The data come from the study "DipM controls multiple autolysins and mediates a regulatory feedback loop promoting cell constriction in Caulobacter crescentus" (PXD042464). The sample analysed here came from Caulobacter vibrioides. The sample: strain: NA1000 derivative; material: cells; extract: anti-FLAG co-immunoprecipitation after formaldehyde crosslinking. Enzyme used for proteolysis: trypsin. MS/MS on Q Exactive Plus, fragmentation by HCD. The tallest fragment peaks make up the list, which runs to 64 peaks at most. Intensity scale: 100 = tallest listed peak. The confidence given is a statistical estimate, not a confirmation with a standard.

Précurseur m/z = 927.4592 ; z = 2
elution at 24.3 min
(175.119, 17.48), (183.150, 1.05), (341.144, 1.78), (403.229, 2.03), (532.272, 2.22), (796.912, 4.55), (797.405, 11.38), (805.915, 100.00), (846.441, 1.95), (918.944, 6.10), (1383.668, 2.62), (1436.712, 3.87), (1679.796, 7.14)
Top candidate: GADPIGNGQLNREELDR
Assignment confidence: 0.90
Error: +0.6 ppm; Matched intensity: 96%; Backbone bonds with an ion: 5 of 16; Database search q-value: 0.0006; Organism: Caulobacter vibrioides
Assignments:
175.119	y1+
341.144	b4+
403.229	y3+
532.272	y4+
796.912	y14-H2O++
797.405	y14-NH3++
805.915	y14++
918.944	precursor-NH3++
1383.668	y12-NH3+
1679.796	b16+